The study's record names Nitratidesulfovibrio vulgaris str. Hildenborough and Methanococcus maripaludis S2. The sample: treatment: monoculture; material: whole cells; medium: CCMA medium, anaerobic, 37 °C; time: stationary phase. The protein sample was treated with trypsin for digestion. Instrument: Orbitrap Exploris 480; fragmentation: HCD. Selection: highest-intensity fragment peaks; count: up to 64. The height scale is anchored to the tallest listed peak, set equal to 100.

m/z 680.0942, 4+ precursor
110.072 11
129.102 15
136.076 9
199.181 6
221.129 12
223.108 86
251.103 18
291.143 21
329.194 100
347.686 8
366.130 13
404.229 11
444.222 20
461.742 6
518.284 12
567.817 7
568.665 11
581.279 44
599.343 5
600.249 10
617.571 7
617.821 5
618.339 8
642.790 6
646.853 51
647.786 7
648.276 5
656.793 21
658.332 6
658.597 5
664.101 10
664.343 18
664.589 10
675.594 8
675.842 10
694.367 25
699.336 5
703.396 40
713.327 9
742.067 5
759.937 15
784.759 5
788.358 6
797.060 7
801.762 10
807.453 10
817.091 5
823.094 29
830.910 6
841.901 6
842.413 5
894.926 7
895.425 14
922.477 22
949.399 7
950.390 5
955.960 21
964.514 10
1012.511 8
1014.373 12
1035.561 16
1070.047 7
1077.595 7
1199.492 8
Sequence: SYDEM[+15.9949]EKDGKILGTVIDILHDPGR
Confidence: 99%
Competing matches: none
Modifications: oxidation on M5
Chemical formula: C117H189N31O41S
Calculated mass: 2716.3378 Da
Mass error: +3.6 ppm
Bonds covered: 16 of 23
Protein: Large ribosomal subunit protein uL2 (rpl2, Q6LX08)
Location: 32-55
Organism: Methanococcus maripaludis
Neutral mass: 2716.348 Da
Order not shown by the fragments: E4-D8, G9-K10, P22-R24
What each peak is: 110.072: imm H, 136.076: imm Y, 223.108: a2, 251.103: b2, 291.143: y5^2, 329.194: y3, 347.686: y6^2, 366.130: b3, 404.229: y7^2, 444.222: y4, 461.742: y8^2, 518.284: y9^2, 567.817: y10^2, 568.665: y16^3, 581.279: y5, 600.249: b10^2, 617.571: y22^4, 617.821: y22^4 M+1, 618.339: y11^2, 646.853: y12^2, 647.786: b11-H2O^2, 648.276: b11-NH3^2, 656.793: b11^2, 658.332: y23^4, 675.594: prec-H2O^4, 675.842: prec-NH3^4, 694.367: y6, 703.396: y13^2, 713.327: b12^2, 759.937: y14^2, 797.060: b21^3, 807.453: y7, 823.094: y22^3, 841.901: b15^2, 922.477: y8, 955.960: b17^2, 1014.373: b8, 1035.561: y9, 1199.492: b10